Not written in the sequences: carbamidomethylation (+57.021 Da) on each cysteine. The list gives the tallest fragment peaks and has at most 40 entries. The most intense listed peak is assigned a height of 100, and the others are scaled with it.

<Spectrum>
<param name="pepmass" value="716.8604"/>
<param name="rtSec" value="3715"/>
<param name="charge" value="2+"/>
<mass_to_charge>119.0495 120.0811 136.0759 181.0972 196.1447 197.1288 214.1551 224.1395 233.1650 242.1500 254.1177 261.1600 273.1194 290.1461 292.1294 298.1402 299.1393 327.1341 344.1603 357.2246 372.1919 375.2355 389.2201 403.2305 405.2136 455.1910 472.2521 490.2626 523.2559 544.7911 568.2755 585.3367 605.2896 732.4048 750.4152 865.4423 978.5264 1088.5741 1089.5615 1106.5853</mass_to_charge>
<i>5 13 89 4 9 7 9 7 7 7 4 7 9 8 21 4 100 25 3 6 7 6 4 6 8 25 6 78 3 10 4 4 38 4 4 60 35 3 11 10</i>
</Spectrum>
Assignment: YYQLFLDSLRD
Assignment confidence: 0.99
Could also be: n/a
Mods: none
Elemental formula: C67H97N15O20
Bond coverage: 7 of 10
Protein match: KIF-binding protein (KIFBP, Q96EK5)
Protein positions: 516-526
Organism: Homo sapiens
Measured neutral mass: 1431.706 Da
Residues the ladder does not order: F5-L6, R10-D11
Annotation: y2 290.1461; y3 403.2305; y4 490.2626; y5 605.2896; y7 865.4423; y8 978.5264; y9 1106.5853; b2 327.1341; b3 455.1910; b4 568.2755; y2-NH3 273.1194; y4-H2O 472.2521; y9-H2O 1088.5741; y9-NH3 1089.5615; y9-H2O²⁺ 544.7911; a2 299.1393; internal QL-CO 214.1551; internal LF-CO 233.1650; internal QL 242.1500; internal LF 261.1600; internal YQ 292.1294; internal SLR 357.2246; internal QLF 389.2201; internal YQL 405.2136; imm F 120.0811; imm Y 136.0759

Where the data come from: Source species: Homo sapiens. Peptide fragmentation: HCD.